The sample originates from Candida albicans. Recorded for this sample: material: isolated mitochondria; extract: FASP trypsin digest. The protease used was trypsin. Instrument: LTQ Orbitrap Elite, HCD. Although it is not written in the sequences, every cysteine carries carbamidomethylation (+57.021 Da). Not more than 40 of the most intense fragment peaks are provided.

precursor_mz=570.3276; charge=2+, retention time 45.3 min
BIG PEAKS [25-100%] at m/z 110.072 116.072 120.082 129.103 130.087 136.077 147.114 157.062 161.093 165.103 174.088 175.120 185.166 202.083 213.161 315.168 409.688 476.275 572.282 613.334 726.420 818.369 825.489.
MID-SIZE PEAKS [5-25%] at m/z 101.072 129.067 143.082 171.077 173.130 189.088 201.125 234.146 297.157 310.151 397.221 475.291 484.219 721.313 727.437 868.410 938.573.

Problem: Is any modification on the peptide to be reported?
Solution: None.

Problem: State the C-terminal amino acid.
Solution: The residue is lysine (K).

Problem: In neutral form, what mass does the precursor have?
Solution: 1138.641 Da, the result of (m/z minus 1.00728) times 2.

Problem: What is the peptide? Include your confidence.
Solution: NSLVLHSIEK
Certainty: 99%
Other contenders: nothing close

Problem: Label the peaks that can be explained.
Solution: b2 (202.083), immonium H (110.072), y1 (147.114), y1-H2O (129.103), a2 (174.088), b3 (315.168), y6 (726.420), y7 (825.489), y1-NH3 (130.087), y5 (613.334), y4 (476.275), b3-H2O (297.157), y8 (938.573)